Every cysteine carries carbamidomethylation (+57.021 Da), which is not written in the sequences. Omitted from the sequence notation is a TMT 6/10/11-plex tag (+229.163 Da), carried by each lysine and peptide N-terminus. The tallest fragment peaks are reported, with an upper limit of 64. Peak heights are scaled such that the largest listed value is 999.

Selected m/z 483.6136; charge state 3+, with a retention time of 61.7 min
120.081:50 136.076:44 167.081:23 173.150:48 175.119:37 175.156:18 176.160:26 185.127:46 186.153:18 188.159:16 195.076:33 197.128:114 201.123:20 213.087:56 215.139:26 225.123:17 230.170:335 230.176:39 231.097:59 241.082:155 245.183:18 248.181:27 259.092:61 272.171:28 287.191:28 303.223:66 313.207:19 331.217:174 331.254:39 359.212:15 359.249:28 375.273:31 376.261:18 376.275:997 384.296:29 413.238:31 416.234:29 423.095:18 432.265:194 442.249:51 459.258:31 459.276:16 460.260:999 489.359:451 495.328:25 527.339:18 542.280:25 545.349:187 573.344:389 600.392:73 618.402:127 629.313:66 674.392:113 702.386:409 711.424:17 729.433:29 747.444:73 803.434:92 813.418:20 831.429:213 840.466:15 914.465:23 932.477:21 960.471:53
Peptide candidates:
- TEIEEELK (99%)
Elemental formula: C58[13C]8H111N11[15N]2O22 | Precursor mass error: +1.0 ppm | Intensity explained: 82% | Backbone bonds with an ion: 7 of 7 | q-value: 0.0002 | Protein: Bcl-2-like protein 13 (BCL2L13, Q9BXK5) | Location: 61-68 | Order not shown by the fragments: none
Peaks accounted for: whole tag = 230.170, int. EE-CO = 231.097, int. EE-H2O = 241.082, y2++ = 245.183, int. EE = 259.092, a1+ = 303.223, b1+ = 331.217, y1-NH3+ = 359.249, y1+ = 376.275, a2+ = 432.265, b2-H2O+ = 442.249, b2+ = 460.260, y2+ = 489.359, a3+ = 545.349, b3+ = 573.344, y3-H2O+ = 600.392, y3+ = 618.402, a4+ = 674.392, b4+ = 702.386, y4-H2O+ = 729.433, y4+ = 747.444, a5+ = 803.434, b5-H2O+ = 813.418, b5+ = 831.429, a6+ = 932.477, b6+ = 960.471

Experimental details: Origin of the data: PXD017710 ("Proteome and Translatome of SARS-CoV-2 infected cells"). Biological source: Homo sapiens. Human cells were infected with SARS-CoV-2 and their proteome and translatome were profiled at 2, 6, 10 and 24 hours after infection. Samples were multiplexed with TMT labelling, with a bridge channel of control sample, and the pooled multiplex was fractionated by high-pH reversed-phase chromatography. Experimental condition: run type: fraction series; material: cells; fraction: 1. Proteins were proteolysed with trypsin. The mass spectrometer used was Q Exactive HF, with HCD as the fragmentation method.